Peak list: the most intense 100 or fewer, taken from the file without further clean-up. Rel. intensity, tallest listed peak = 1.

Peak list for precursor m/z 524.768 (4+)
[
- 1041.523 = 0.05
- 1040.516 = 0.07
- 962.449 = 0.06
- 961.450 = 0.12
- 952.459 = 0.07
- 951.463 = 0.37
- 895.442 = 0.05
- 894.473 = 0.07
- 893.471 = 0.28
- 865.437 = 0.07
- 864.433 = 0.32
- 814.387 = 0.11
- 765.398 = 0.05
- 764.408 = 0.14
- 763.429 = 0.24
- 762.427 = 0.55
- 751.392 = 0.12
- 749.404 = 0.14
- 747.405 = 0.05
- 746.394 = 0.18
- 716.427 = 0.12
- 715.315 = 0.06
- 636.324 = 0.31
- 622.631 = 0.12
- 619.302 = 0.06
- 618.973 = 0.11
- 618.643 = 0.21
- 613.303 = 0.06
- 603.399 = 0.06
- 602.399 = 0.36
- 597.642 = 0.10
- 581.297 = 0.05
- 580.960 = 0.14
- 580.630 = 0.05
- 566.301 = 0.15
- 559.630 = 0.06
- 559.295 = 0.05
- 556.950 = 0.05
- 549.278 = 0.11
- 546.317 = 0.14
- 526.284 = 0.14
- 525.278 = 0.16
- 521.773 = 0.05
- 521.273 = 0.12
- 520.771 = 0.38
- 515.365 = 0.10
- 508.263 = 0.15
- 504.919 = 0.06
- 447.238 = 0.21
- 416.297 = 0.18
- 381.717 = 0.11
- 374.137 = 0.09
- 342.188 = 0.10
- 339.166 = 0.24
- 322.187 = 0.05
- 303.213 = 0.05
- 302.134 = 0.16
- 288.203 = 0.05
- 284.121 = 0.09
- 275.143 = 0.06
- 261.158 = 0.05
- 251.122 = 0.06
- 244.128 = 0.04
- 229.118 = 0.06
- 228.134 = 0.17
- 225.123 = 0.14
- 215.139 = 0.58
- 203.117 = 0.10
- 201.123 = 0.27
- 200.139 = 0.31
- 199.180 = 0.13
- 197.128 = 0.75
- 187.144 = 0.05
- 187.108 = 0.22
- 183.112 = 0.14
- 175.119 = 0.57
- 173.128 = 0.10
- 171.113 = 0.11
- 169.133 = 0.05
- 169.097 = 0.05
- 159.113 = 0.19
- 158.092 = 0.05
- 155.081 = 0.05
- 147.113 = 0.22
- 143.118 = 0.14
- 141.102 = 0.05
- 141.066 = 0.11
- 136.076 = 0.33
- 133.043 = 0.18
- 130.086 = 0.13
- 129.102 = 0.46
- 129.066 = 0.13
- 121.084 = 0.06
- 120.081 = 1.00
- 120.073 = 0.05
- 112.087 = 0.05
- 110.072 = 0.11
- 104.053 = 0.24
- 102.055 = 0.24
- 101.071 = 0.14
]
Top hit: ELNARPM[Oxidation]EVFMC[Carbamidomethyl]SVLKR (0.99)
Calculated mass: 2095.0377 Da
Share of listed intensity explained: 53%
Source protein: Small COPII coat GTPase SAR1A (SAR1A, Q9NR31)
Position in protein: 167-183
Taxon: Homo sapiens
Peak annotations:
120.081  Imm-F
215.139  a2
175.119  y1
762.427  y6
520.771  y8++
602.399  y5
200.139  y3-NH3++
893.471  y7
201.123  internal EV-CO
104.053  Imm-M
763.429  y6 M+1
102.055  a1
339.166  b3-H2O
187.108  internal SV
447.238  y7++
618.643  y15+++
159.113  internal SV-CO
133.043  Imm-C(cam)
416.297  y3
228.134  internal LN
566.301  b5-H2O
225.123  b2-H2O
764.408  b7-CH4SO
521.273  y8++ M+1
381.717  y6++
618.973  y15+++ M+1
515.365  y4
342.188  internal NAR
374.137  internal PM[Oxidation]E
894.473  y7 M+1
504.919  y12+++
229.118  internal EV
121.084  Imm-F M+1
619.302  y15+++ M+2
603.399  y5 M+1
303.213  y2
112.087  Imm-R-NH3
521.773  y8++ M+2
580.630  y14+++
169.097  internal SV-H2O
556.950  y13+++
158.092  y1-NH3

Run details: The sample was prepared from Homo sapiens. Sample conditions: strain: primary erythroid progenitor (CFU-E) cells; material: whole cell lysate; clinical group: healthy donor; treatment: unstimulated, growth factor deprived; method: label-free LC-MS/MS, Q Exactive. enzyme=trypsin. Peptide fragmentation: HCD.